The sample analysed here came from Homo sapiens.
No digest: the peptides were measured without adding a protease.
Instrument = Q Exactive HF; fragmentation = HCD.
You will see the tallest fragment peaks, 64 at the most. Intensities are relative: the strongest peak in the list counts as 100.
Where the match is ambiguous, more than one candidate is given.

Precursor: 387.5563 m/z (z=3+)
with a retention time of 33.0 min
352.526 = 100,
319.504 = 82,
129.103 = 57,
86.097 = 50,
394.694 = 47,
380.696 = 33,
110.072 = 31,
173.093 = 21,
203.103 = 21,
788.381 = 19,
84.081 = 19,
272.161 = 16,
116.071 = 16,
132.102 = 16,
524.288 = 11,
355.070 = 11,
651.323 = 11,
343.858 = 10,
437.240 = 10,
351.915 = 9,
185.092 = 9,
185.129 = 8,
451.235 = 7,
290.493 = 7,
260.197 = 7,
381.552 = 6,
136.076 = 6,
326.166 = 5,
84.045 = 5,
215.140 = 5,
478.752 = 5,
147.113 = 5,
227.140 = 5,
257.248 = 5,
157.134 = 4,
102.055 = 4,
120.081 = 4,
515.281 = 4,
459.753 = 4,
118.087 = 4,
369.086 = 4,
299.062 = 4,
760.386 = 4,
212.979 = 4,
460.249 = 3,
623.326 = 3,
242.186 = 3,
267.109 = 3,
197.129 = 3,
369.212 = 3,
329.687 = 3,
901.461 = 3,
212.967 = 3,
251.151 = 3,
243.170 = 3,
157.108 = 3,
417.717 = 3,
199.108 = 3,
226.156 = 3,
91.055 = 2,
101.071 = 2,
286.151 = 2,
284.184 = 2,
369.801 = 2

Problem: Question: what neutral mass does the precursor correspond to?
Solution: 1159.647 Da. Working: subtract the proton mass 1.00728 from the m/z, then multiply by 3.

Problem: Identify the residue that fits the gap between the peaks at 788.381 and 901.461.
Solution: Subtraction gives 113.080, which matches the residue mass of leucine or isoleucine (L/I) (113.084).

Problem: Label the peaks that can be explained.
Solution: 132.102 (y1 +L); 260.197 (y2 +K); 267.109 (b2 +HE); 651.323 (b5 +RVE); 326.166 (b5 2+); 788.381 (b6 +H); 394.694 (b6 2+); 901.461 (b7 +I); 451.235 (b7 2+); 515.281 (b8 2+ +K); 242.186 (y2-H2O); 243.170 (y2-NH3); 203.103 (b3-H2O 2+); 623.326 (a5); 760.386 (a6); 381.552 (precursor-H2O 3+); 84.045 (immonium E-H2O); 84.081 (immonium K-NH3); 86.097 (immonium L/I); 102.055 (immonium E); 110.072 (immonium H)

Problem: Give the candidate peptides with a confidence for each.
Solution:
#1 HERVEHIKL, 99%